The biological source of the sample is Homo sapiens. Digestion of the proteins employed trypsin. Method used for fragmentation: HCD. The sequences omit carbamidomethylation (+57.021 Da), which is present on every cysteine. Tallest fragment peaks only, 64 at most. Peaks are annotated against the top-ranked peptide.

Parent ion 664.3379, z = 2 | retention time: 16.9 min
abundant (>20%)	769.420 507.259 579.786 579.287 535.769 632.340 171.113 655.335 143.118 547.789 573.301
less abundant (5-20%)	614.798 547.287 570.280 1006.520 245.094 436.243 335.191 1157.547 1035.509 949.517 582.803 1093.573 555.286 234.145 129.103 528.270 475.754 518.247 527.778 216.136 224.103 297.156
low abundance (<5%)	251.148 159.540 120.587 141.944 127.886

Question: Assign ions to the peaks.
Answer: y2 (234.145); y3 (335.191); y4 (436.243); y5 (573.301); y7 (769.420); y9²⁺ (507.259); y10²⁺ (535.769); y11 (1157.547); y11²⁺ (579.287); y12²⁺ (614.798); b2 (171.113); y1-H2O (129.103); y2-H2O (216.136); y5-H2O (555.286); y9-CH4SO (949.517); y11-CH4SO²⁺ (547.287); y11-H2O²⁺ (570.280); y12-CH4SO²⁺ (582.803); b4-H2O (297.156); a2 (143.118); parent-CH4SO²⁺ (632.340); parent-H2O²⁺ (655.335); int. PM(+15.99) (245.094); y11²⁺ isotope (579.786)

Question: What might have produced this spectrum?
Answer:
  VASGPM(+15.99)PVHTTSK, probability 99%